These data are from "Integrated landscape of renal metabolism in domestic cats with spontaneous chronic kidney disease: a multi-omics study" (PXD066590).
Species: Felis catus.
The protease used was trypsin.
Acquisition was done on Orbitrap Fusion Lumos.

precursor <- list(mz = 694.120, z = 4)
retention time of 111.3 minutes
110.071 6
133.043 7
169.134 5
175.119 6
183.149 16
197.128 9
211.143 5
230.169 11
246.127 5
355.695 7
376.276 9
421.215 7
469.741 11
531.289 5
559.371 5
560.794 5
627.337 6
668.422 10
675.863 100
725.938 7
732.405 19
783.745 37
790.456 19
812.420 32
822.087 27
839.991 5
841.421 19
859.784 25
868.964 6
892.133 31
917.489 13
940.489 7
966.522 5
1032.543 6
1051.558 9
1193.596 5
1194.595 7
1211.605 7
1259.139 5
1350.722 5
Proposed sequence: VPIDERVMPIC(cam)LPSK(tmt)DYAEVGR - 0.98
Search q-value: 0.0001
Fragment ions: 133.04 imm. C(cam), 169.13 a2, 175.12 y1, 183.15 internal PI-CO, 197.13 b2, 211.14 internal PI, 230.17 tag ion, 355.70 b6^2+, 531.29 y5, 627.34 y9^2+, 675.86 y10^2+, 732.41 y11^2+, 783.75 y18^3+, 812.42 y12^2+, 822.09 y19^3+, 859.78 y20^3+, 868.96 y13^2+, 892.13 y21^3+, 917.49 y14^2+, 940.49 b8, 1032.54 y16^2+, 1350.72 y10